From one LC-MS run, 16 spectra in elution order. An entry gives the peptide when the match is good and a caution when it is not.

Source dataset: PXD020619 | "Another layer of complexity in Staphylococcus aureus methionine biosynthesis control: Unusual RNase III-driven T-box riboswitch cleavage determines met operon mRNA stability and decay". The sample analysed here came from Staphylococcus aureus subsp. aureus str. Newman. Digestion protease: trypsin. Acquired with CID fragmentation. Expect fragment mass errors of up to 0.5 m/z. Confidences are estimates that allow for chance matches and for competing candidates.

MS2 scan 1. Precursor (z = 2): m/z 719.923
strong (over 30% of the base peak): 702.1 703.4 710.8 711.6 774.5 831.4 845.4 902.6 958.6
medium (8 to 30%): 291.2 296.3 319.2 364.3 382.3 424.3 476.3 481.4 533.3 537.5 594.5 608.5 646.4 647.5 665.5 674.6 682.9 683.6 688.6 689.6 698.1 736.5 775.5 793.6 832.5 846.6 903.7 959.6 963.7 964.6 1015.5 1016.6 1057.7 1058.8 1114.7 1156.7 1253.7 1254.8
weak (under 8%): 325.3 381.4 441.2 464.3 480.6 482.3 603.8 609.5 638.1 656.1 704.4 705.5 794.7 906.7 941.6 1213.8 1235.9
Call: no peptide assigned
Measured neutral mass: 1437.831 Da

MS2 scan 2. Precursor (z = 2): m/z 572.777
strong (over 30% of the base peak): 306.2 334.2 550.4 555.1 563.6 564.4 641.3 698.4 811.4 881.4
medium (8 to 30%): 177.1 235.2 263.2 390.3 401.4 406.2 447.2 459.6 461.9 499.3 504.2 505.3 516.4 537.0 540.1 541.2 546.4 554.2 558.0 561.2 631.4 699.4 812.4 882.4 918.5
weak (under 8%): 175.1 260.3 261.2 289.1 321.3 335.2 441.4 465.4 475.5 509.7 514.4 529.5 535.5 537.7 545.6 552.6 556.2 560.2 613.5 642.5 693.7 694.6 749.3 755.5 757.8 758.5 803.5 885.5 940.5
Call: [+57.0215]-FELGHNGASR (40%) / FE[+57.0215]LGHNGASR (30%)
Positional isomers that this scan does not fully resolve.
Measured neutral mass: 1143.539 Da
Assigned peaks (first sequence):
m/z 175.1: y1
m/z 390.3: y4
m/z 641.3: y6
m/z 698.4: y7
m/z 811.4: y8
m/z 406.2: y8++
m/z 940.5: y9
m/z 334.2: b2
m/z 447.2: b3
m/z 755.5: b6
m/z 812.4: b7
m/z 177.1: a1
m/z 306.2: a2
m/z 504.2: b4 or y5
m/z 563.6: precursor-H2O++
m/z 642.5: y6 iso1
m/z 699.4: y7 iso1

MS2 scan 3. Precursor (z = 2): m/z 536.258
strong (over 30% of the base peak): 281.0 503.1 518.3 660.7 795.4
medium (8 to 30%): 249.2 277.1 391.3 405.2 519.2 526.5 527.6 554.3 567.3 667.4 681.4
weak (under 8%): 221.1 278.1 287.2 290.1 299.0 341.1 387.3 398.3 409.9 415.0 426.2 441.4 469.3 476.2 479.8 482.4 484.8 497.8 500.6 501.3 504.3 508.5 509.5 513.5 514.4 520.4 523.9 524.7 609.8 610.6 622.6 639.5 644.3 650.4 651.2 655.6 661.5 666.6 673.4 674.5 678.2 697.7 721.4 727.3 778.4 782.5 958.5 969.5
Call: IYNYIN[+0.9840]DR (99%)
PTMs: deamidation on N6 | Intensity explained: 56% | Backbone bonds with an ion: 6 of 7 | Measured neutral mass: 1070.501 Da
Assigned peaks:
m/z 290.1: y2
m/z 405.2: y3
m/z 518.3: y4
m/z 681.4: y5
m/z 795.4: y6
m/z 958.5: y7
m/z 479.8: y7++
m/z 277.1: b2
m/z 391.3: b3
m/z 554.3: b4
m/z 667.4: b5
m/z 782.5: b6
m/z 501.3: y4-NH3
m/z 778.4: y6-NH3
m/z 650.4: b5-NH3
m/z 249.2: a2
m/z 527.6: precursor-H2O++
m/z 651.2: b5-NH3 iso1

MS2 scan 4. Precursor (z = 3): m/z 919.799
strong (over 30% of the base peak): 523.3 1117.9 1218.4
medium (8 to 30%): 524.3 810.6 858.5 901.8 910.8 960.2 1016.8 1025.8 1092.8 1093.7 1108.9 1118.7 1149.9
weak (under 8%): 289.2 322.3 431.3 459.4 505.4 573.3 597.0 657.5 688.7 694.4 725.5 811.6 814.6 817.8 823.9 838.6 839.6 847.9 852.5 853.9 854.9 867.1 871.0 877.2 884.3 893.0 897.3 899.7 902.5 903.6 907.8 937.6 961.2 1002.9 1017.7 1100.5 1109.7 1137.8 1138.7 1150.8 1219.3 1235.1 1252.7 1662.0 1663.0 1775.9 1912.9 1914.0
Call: ALHHNPVTFSRDEDSIVISDPHAAK as its M+1 isotope (98%)
PTMs: none | Intensity explained: 70% | Backbone bonds with an ion: 13 of 24 | Measured neutral mass: 2756.375 Da (M+1 peak)
Assigned peaks:
m/z 289.2: y3
m/z 523.3: y5
m/z 725.5: y7
m/z 838.6: y8
m/z 937.6: y9
m/z 1137.8: y11
m/z 1252.7: y12
m/z 1092.8: y20++
m/z 1149.9: y21++
m/z 1218.4: y22++
m/z 858.5: y23+++
m/z 322.3: b3
m/z 459.4: b4
m/z 573.3: b5
m/z 688.7: b12++
m/z 810.6: b14++
m/z 853.9: b15++
m/z 910.8: b16++
m/z 960.2: b17++
m/z 1016.8: b18++
m/z 1117.9: b20++
m/z 505.4: y5-H2O
m/z 901.8: b16-H2O++
m/z 1108.9: b20-H2O++
m/z 431.3: a4
m/z 524.3: y5 iso1
m/z 1138.7: y11 iso1

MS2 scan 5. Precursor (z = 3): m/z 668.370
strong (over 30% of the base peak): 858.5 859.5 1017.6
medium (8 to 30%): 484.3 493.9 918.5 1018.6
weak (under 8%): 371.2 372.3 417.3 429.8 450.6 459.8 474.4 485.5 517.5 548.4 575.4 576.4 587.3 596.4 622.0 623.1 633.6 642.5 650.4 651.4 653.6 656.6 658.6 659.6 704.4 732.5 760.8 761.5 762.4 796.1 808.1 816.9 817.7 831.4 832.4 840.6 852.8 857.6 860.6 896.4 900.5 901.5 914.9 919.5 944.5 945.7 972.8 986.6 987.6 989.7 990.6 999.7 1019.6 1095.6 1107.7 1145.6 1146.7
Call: RVDIPSYSVKPGQ[+0.9840]TISVR (95%)
PTMs: deamidation on Q13 | Intensity explained: 74% | Backbone bonds with an ion: 8 of 17 | Measured neutral mass: 2002.088 Da
Assigned peaks:
m/z 575.4: y5
m/z 761.5: y7
m/z 858.5: y8
m/z 429.8: y8++
m/z 986.6: y9
m/z 493.9: y9++
m/z 816.9: y15++
m/z 371.2: b3
m/z 484.3: b4
m/z 831.4: b7
m/z 918.5: b8
m/z 1017.6: b9
m/z 1145.6: b10
m/z 622.0: b11++
m/z 900.5: b8-H2O
m/z 372.3: b3 iso1
m/z 485.5: b4 iso1
m/z 576.4: y5 iso1
m/z 762.4: y7 iso1
m/z 832.4: b7 iso1
m/z 859.5: y8 iso1
m/z 919.5: b8 iso1
m/z 987.6: y9 iso1
m/z 1018.6: b9 iso1
m/z 1146.7: b10 iso1

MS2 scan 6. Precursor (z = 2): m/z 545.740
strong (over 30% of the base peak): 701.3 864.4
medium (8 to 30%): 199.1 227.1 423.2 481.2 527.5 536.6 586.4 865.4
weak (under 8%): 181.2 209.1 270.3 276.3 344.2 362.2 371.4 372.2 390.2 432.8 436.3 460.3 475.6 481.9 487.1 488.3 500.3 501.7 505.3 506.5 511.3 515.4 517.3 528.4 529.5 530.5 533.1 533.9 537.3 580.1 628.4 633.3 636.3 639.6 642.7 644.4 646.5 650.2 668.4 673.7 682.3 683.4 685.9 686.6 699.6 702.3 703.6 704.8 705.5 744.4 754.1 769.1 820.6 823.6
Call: [+26.0157]-EAYDYFEK (55%)
Measured neutral mass: 1089.465 Da
Assigned peaks:
m/z 423.2: y3
m/z 586.4: y4
m/z 701.3: y5
m/z 864.4: y6
m/z 227.1: b2
m/z 390.2: b3
m/z 505.3: b4
m/z 668.4: b5
m/z 209.1: b2-H2O
m/z 372.2: b3-H2O
m/z 487.1: b4-H2O
m/z 650.2: b5-H2O
m/z 199.1: a2
m/z 362.2: a3
m/z 536.6: precursor-H2O++
m/z 506.5: b4 iso1
m/z 702.3: y5 iso1
m/z 865.4: y6 iso1

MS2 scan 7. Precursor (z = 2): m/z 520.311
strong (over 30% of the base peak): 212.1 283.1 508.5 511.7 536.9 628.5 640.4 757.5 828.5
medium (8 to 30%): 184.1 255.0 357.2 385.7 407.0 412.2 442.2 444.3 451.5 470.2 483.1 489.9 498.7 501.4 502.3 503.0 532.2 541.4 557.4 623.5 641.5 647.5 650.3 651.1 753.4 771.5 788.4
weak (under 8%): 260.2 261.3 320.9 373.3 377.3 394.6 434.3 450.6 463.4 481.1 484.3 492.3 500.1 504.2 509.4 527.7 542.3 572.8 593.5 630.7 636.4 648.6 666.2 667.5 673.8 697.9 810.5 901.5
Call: [+26.0157]-NAAEAIAILK (80%)
Measured neutral mass: 1038.607 Da
Assigned peaks:
m/z 260.2: y2
m/z 373.3: y3
m/z 444.3: y4
m/z 557.4: y5
m/z 628.5: y6
m/z 757.5: y7
m/z 828.5: y8
m/z 212.1: b2
m/z 283.1: b3
m/z 412.2: b4
m/z 483.1: b5
m/z 810.5: y8-H2O
m/z 650.3: b7-NH3
m/z 184.1: a2
m/z 255.0: a3
m/z 511.7: precursor-H2O++

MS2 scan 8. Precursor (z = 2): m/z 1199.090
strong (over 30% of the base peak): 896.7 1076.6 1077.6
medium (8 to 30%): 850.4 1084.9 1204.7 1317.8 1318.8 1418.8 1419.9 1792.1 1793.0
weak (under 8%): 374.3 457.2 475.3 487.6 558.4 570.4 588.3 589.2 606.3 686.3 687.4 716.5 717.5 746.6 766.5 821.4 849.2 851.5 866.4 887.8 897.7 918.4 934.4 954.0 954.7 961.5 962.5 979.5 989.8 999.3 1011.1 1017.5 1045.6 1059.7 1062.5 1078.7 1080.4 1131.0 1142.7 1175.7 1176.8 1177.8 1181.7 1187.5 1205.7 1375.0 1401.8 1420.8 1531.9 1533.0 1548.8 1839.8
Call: [+57.0215]-GDFNDPYITLKPEYEAAQIR (55%) / GD[+57.0215]FNDPYITLKPEYEAAQIR (15%)
Positional isomers that this scan does not fully resolve.
Measured neutral mass: 2396.165 Da
Assigned peaks (first sequence):
m/z 558.4: y5
m/z 850.4: y7
m/z 1076.6: y9
m/z 1204.7: y10
m/z 1317.8: y11
m/z 1418.8: y12
m/z 1531.9: y13
m/z 1792.1: y15
m/z 896.7: y15++
m/z 1011.1: y17++
m/z 1084.9: y18++
m/z 606.3: b5
m/z 866.4: b7
m/z 1080.4: b9
m/z 588.3: b5-H2O
m/z 686.3: b6-NH3
m/z 961.5: b8-H2O
m/z 962.5: b8-NH3
m/z 1062.5: b9-H2O
m/z 851.5: y7 iso1
m/z 1077.6: y9 iso1
m/z 1205.7: y10 iso1
m/z 1318.8: y11 iso1
m/z 1419.9: y12 iso1
m/z 1533.0: y13 iso1

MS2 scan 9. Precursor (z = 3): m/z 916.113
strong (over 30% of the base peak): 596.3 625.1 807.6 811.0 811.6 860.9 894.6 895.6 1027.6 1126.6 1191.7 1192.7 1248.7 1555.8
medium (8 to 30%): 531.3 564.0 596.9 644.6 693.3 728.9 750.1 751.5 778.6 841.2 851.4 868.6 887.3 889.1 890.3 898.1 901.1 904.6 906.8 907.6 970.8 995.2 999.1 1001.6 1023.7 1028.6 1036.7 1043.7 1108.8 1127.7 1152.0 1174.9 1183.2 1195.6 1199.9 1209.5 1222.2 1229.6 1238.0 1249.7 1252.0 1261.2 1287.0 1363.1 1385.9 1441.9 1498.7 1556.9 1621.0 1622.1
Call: YK[+57.0215]ADESYLVGSDLGPAESYLNIER (25%) / [+57.0215]-YKADESYLVGSDLGPAESYLNIER (20%) / YKAD[+57.0215]ESYLVGSDLGPAESYLNIER (10%) / YKADE[+57.0215]SYLVGSDLGPAESYLNIER (10%)
Positional isomers that this scan does not fully resolve.
Measured neutral mass: 2745.317 Da
Assigned peaks (first sequence):
m/z 531.3: y4
m/z 644.6: y5
m/z 807.6: y6
m/z 894.6: y7
m/z 1023.7: y8
m/z 1191.7: y10
m/z 596.3: y10++
m/z 1248.7: y11
m/z 625.1: y11++
m/z 1621.0: y15
m/z 811.0: y15++
m/z 860.9: y16++
m/z 1199.9: y22++
m/z 751.5: b6
m/z 1027.6: b8
m/z 1126.6: b9
m/z 564.0: b9++
m/z 1385.9: b12
m/z 1498.7: b13
m/z 750.1: b13++
m/z 1555.8: b14
m/z 778.6: b14++
m/z 970.8: b18++
m/z 1108.8: b20++
m/z 1222.2: b22++
m/z 1287.0: b23++
m/z 895.6: y7 iso1
m/z 1028.6: b8 iso1
m/z 1127.7: b9 iso1
m/z 1192.7: y10 iso1
m/z 1249.7: y11 iso1
m/z 1556.9: b14 iso1
m/z 1622.1: y15 iso1

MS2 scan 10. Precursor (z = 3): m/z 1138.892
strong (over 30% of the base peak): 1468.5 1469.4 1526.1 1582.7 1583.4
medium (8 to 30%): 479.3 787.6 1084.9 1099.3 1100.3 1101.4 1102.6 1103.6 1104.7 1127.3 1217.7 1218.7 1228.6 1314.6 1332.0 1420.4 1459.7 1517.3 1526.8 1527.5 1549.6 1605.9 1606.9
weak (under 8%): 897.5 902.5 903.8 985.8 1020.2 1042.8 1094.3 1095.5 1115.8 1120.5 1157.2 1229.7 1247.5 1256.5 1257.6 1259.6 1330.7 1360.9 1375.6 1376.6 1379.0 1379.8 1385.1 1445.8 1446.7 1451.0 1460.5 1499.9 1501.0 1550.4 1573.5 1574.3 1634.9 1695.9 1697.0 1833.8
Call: LHLDPASYSDEFKTN[+0.9840]SYDLDSIDEIEVIGK (90%)
PTMs: deamidation on N15 | Intensity explained: 57% | Backbone bonds with an ion: 17 of 29 | Measured neutral mass: 3413.654 Da
Assigned peaks:
m/z 787.6: y7
m/z 902.5: y8
m/z 1102.6: y10
m/z 1217.7: y11
m/z 1330.7: y12
m/z 1445.8: y13
m/z 1695.9: y15
m/z 1094.3: y19++
m/z 1259.6: y22++
m/z 1420.4: y25++
m/z 1468.5: y26++
m/z 1526.1: y27++
m/z 1582.7: y28++
m/z 1101.4: y29+++
m/z 479.3: b4
m/z 897.5: b8
m/z 1228.6: b11
m/z 1375.6: b12
m/z 1099.3: b19++
m/z 1157.2: b20++
m/z 1314.6: b23++
m/z 1549.6: b27++
m/z 1634.9: b29++
m/z 1459.7: y26-H2O++
m/z 1517.3: y27-H2O++
m/z 1103.6: y10 iso1
m/z 1218.7: y11 iso1
m/z 1229.7: b11 iso1
m/z 1376.6: b12 iso1
m/z 1446.7: y13 iso1

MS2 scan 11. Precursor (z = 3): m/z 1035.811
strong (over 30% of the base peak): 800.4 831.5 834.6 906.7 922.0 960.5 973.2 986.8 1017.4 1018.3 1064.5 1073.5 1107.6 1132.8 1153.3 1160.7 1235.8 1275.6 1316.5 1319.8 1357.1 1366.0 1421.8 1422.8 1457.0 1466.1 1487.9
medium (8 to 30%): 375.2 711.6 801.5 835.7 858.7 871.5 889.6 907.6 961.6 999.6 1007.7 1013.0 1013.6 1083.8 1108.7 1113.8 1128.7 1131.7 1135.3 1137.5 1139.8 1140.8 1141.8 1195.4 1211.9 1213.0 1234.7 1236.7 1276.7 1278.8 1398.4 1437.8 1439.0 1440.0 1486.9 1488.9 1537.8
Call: RQ[+0.9840]DEIGTPYC[+57.0215]VTFDFDSLEDNQVTVR (60%) / RQDEIGTPYC[+57.0215]VTFDFDSLEDNQVTVR as its M+1 isotope (15%)
A deamidated peptide is hard to tell from a heavier isotope of the unmodified one.
Measured neutral mass: 3104.411 Da
Assigned peaks (first sequence):
m/z 375.2: y3
m/z 831.5: y7
m/z 960.5: y8
m/z 1160.7: y10
m/z 1275.6: y11
m/z 1422.8: y12
m/z 1537.8: y13
m/z 1153.3: y19++
m/z 1421.8: b12
m/z 711.6: b12++
m/z 1017.4: b17++
m/z 1316.5: b22++
m/z 1366.0: b23++
m/z 1466.1: b25++
m/z 1073.5: y9 or b18++
m/z 961.6: y8 iso1
m/z 1276.7: y11 iso1

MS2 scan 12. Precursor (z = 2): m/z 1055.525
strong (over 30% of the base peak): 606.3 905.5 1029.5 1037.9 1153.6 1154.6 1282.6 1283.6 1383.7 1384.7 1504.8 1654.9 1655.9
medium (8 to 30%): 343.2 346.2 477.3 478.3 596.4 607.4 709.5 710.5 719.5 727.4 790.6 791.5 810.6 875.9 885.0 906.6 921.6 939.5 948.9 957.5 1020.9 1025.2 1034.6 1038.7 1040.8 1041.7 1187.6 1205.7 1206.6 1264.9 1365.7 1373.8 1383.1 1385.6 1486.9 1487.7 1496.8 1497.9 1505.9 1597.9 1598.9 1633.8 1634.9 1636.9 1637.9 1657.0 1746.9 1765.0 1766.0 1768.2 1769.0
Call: VNQ[+0.9840]IGTLTETFDAIEMAQK (45%) / VN[+0.9840]QIGTLTETFDAIEMAQK (35%)
Positional isomers that this scan does not fully resolve.
Measured neutral mass: 2109.035 Da
Assigned peaks (first sequence):
m/z 346.2: y3
m/z 477.3: y4
m/z 606.3: y5
m/z 719.5: y6
m/z 905.5: y8
m/z 1153.6: y10
m/z 1282.6: y11
m/z 1383.7: y12
m/z 1496.8: y13
m/z 1597.9: y14
m/z 1654.9: y15
m/z 343.2: b3
m/z 727.4: b7
m/z 957.5: b9
m/z 1205.7: b11
m/z 1504.8: b14
m/z 1633.8: b15
m/z 1765.0: b16
m/z 1034.6: y9-H2O
m/z 1365.7: y12-H2O
m/z 1636.9: y15-H2O
m/z 596.4: b6-H2O
m/z 709.5: b7-H2O
m/z 810.6: b8-H2O
m/z 939.5: b9-H2O
m/z 1187.6: b11-H2O
m/z 1486.9: b14-H2O
m/z 1746.9: b16-H2O
m/z 790.6: y7 or y14-H2O++
m/z 607.4: y5 iso1
m/z 906.6: y8 iso1
m/z 1154.6: y10 iso1
m/z 1283.6: y11 iso1
m/z 1384.7: y12 iso1
m/z 1487.7: b14-H2O iso1
m/z 1497.9: y13 iso1
m/z 1505.9: b14 iso1
m/z 1598.9: y14 iso1
m/z 1634.9: b15 iso1
m/z 1766.0: b16 iso1

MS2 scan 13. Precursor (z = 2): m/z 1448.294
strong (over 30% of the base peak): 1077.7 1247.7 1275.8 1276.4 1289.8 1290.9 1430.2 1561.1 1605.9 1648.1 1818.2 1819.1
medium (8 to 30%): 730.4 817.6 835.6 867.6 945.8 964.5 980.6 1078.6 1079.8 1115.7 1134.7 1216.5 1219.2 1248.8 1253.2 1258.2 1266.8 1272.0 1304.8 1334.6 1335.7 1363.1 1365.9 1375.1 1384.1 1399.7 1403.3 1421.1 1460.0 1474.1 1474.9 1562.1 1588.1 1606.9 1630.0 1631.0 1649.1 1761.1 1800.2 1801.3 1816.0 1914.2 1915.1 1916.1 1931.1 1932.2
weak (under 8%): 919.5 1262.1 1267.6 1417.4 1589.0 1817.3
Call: LGFKEMEEIGLSTGLPLVLHGGTGIPTK as its M+1 isotope (99%)
PTMs: none | Intensity explained: 73% | Backbone bonds with an ion: 14 of 27 | Measured neutral mass: 2894.573 Da (M+1 peak)
Assigned peaks:
m/z 730.4: y8
m/z 867.6: y9
m/z 980.6: y10
m/z 1289.8: y13
m/z 1460.0: y15
m/z 1561.1: y16
m/z 1648.1: y17
m/z 1761.1: y18
m/z 1818.2: y19
m/z 1931.1: y20
m/z 1363.1: y26++
m/z 835.6: b7
m/z 964.5: b8
m/z 1077.7: b9
m/z 1134.7: b10
m/z 1247.7: b11
m/z 1334.6: b12
m/z 1605.9: b15
m/z 1816.0: b17
m/z 1915.1: b18
m/z 1275.8: b25++
m/z 1630.0: y17-H2O
m/z 1631.0: y17-NH3
m/z 1800.2: y19-H2O
m/z 1914.2: y20-NH3
m/z 817.6: b7-H2O
m/z 1078.6: b9 iso1
m/z 1248.8: b11 iso1
m/z 1290.9: y13 iso1
m/z 1335.7: b12 iso1
m/z 1562.1: y16 iso1
m/z 1606.9: b15 iso1
m/z 1649.1: y17 iso1
m/z 1801.3: y19-H2O iso1
m/z 1819.1: y19 iso1
m/z 1916.1: b18 iso1
m/z 1932.2: y20 iso1

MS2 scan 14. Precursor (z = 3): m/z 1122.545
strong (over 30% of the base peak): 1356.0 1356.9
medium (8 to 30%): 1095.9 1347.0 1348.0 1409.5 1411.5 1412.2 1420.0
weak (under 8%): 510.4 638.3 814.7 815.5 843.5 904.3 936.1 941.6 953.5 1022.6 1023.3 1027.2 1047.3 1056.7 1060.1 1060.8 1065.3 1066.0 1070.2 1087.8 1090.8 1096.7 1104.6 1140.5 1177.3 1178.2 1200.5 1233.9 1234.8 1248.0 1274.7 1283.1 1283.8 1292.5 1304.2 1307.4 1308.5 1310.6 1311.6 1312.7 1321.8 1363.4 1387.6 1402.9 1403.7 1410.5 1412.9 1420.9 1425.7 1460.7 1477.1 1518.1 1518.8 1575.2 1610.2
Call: GIENIQPFLYHFYDMSVGIC[+57.0215]HNGNLINAK as its M+1 isotope (60%) / GIEN[+0.9840]IQPFLYHFYDMSVGIC[+57.0215]HNGNLINAK (10%) / GIENIQPFLYHFYDMSVGIC[+57.0215]HN[+0.9840]GNLINAK (10%) / GIENIQPFLYHFYDMSVGIC[+57.0215]HNGNLIN[+0.9840]AK (10%)
A deamidated peptide is hard to tell from a heavier isotope of the unmodified one.
Measured neutral mass: 3364.613 Da (M+1 peak)
Assigned peaks (first sequence):
m/z 843.5: y8
m/z 1140.5: y10
m/z 1310.6: y12
m/z 1409.5: y13
m/z 953.5: y17++
m/z 1027.2: y18++
m/z 1095.9: y19++
m/z 1177.3: y20++
m/z 1356.0: y23++
m/z 1420.0: y24++
m/z 1056.7: b18++
m/z 1460.7: b25++
m/z 1411.5: y24-NH3++
m/z 638.3: b6-NH3
m/z 1347.0: b23++ or y23-H2O++
m/z 1311.6: y12 iso1
m/z 1410.5: y13 iso1

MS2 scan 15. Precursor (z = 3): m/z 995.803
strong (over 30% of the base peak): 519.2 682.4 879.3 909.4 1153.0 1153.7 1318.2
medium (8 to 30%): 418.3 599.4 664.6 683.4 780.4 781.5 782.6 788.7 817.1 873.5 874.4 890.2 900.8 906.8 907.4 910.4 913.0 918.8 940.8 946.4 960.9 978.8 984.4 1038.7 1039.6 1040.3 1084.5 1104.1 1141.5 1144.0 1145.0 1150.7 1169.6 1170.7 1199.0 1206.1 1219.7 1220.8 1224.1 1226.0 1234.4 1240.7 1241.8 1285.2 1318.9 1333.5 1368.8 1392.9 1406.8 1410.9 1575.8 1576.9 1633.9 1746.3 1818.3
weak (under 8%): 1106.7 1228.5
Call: TLNNEN[+0.9840]GQSFIENLGLAMEQVYTNER (55%) / TLNNENGQ[+0.9840]SFIENLGLAMEQVYTNER (15%) / TLNN[+0.9840]ENGQSFIENLGLAMEQVYTNER (10%) / TLN[+0.9840]NENGQSFIENLGLAMEQVYTNER (10%)
Positional isomers that this scan does not fully resolve.
Measured neutral mass: 2984.387 Da
Assigned peaks (first sequence):
m/z 418.3: y3
m/z 519.2: y4
m/z 682.4: y5
m/z 781.5: y6
m/z 909.4: y7
m/z 1038.7: y8
m/z 1169.6: y9
m/z 1240.7: y10
m/z 1410.9: y12
m/z 940.8: y16++
m/z 1106.7: b10
m/z 1219.7: b11
m/z 1575.8: b14
m/z 788.7: b14++
m/z 817.1: b15++
m/z 873.5: b16++
m/z 1153.0: b21++
m/z 1234.4: b22++
m/z 683.4: y5 iso1
m/z 782.6: y6 iso1
m/z 910.4: y7 iso1
m/z 1039.6: y8 iso1
m/z 1170.7: y9 iso1
m/z 1576.9: b14 iso1

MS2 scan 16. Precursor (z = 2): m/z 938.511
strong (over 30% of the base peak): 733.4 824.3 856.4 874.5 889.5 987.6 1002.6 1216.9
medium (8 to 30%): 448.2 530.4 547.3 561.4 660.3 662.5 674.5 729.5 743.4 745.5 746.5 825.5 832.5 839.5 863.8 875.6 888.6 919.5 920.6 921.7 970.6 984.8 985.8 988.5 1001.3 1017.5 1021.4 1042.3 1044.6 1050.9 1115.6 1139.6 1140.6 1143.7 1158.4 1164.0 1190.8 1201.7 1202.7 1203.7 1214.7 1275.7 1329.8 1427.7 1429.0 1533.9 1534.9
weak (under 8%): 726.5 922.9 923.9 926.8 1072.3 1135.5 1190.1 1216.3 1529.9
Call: [+57.0215]-FGADVITILGVAEDASIK (70%)
Measured neutral mass: 1875.007 Da
Assigned peaks:
m/z 662.5: y6
m/z 733.4: y7
m/z 832.5: y8
m/z 889.5: y9
m/z 1002.6: y10
m/z 1115.6: y11
m/z 1216.9: y12
m/z 1329.8: y13
m/z 1429.0: y14
m/z 448.2: b4
m/z 547.3: b5
m/z 660.3: b6
m/z 874.5: b8
m/z 987.6: b9
m/z 1044.6: b10
m/z 1143.7: b11
m/z 1214.7: b12
m/z 1529.9: b15
m/z 743.4: b7-H2O
m/z 856.4: b8-H2O
m/z 875.6: b8 iso1
m/z 988.5: b9 iso1